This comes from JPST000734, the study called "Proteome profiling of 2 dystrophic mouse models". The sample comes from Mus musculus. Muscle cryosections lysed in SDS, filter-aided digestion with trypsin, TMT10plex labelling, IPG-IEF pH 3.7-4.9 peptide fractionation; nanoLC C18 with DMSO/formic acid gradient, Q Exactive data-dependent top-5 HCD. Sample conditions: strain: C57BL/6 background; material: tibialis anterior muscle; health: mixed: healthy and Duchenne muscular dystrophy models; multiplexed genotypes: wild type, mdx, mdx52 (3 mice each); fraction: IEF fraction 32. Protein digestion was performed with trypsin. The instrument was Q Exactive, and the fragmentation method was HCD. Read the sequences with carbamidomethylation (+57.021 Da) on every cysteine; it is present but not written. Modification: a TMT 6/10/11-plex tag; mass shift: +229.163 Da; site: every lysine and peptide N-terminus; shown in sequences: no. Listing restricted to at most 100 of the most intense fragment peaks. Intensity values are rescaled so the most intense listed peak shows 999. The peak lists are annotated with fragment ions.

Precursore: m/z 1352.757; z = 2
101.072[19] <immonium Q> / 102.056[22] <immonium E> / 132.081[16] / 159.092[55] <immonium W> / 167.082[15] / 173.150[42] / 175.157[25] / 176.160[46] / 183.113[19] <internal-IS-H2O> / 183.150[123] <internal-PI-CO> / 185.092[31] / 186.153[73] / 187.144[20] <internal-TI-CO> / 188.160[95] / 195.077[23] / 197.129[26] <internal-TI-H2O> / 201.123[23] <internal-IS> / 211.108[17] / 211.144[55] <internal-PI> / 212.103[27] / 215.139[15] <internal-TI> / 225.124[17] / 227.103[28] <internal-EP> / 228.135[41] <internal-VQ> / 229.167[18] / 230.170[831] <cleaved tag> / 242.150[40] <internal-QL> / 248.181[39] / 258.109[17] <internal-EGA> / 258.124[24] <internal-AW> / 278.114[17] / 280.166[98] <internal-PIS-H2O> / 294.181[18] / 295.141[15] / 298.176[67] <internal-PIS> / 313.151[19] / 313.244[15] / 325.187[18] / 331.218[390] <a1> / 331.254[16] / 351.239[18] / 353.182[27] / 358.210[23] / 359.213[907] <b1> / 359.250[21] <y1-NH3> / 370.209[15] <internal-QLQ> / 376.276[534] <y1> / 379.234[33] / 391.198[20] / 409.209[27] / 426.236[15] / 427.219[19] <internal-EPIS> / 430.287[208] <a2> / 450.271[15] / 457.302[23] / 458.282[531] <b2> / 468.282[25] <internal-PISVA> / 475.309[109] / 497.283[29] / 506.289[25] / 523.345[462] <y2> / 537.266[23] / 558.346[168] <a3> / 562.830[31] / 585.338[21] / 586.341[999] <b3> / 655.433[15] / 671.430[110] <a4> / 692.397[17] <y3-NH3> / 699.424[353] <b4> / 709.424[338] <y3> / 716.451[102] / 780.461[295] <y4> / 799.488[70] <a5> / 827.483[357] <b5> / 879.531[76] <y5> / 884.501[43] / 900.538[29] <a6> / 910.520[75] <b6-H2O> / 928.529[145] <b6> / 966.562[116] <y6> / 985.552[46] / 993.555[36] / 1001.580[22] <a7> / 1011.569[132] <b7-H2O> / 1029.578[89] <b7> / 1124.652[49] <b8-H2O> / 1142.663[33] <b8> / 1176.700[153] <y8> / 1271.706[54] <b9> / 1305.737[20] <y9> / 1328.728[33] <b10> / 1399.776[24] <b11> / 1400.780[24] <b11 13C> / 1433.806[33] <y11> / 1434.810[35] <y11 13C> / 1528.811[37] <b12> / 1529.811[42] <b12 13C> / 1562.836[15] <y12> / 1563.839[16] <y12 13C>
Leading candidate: EVQLQTTIEGAEPISVAWFK (confidence 99%)
Modified residues: only the fixed ones
Chemical formula: C119[13C]8H200N26[15N]2O36
Theoretical neutral mass: 2703.4889 Da
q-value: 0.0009
From protein: Titin (Ttn, A2ASS6)
Taxon: Mus musculus
Precursor neutral mass: 2703.499 Da
Residues the ladder does not order: P13-I14